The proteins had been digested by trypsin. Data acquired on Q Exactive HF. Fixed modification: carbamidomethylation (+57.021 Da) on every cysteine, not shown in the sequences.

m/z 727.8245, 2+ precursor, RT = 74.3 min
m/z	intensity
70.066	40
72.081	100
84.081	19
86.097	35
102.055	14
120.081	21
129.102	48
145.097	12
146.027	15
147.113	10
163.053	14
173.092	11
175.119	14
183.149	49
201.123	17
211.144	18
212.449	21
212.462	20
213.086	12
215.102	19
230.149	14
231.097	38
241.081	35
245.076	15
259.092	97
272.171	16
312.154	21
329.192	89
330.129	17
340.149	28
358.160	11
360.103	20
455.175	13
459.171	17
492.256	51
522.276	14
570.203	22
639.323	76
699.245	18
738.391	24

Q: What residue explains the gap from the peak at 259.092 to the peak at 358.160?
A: Here the gap is 99.068, a match for valine (V) with its residue mass of 99.068.

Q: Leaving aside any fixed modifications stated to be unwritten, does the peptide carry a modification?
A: Modifications to report: none.

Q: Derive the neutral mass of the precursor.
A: With 1.00728 as the proton mass, (m/z − 1.00728) × 2 = 1453.634 Da.

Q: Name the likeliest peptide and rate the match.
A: {"EEVDDEVFYGPR": "99%"}

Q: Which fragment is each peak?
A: 175.119 [y1] | 272.171 [y2] | 329.192 [y3] | 492.256 [y4] | 639.323 [y5] | 738.391 [y6] | 259.092 [b2] | 358.160 [b3] | 241.081 [b2-18] | 340.149 [b3-18] | 455.175 [b4-18] | 570.203 [b5-18] | 699.245 [b6-18] | 102.055 [a1] | 231.097 [a2] | 215.102 [int. VD] | 245.076 [int. DE] | 330.129 [int. VDD] | 360.103 [int. DDE] | 459.171 [int. EVDD] | 70.066 [imm. P] | 72.081 [imm. V] | 120.081 [imm. F]

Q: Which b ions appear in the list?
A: b2 and b3.

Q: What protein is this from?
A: ornithine carbamoyltransferase (CNAG_02812, J9VKE2), residues 340 to 351.

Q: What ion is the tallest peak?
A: m/z 72.081 is imm. V: the immonium ion of valine.